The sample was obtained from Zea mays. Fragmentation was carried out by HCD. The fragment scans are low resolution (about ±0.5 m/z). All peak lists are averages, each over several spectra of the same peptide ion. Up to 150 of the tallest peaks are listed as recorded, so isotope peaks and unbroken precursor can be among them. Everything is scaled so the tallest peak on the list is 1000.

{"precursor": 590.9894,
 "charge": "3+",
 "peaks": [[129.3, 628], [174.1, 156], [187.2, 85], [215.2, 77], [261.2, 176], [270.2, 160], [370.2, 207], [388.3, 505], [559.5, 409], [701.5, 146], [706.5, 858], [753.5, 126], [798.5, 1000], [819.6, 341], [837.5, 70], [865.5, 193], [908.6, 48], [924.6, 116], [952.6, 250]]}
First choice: SLSYHINHLFLELGK (prob. 0.90)
Backbone bonds with an ion: 4 of 14 | Residues the ladder does not order: S1-I6, N7-H8, L11-K15
What each peak is:
129.3	y1-H2O+
187.2	y2-NH3+
270.2	b3-H2O+
559.5	y5+
701.5	b6+
706.5	y6+
819.6	y7+
924.6	a8+
952.6	b8+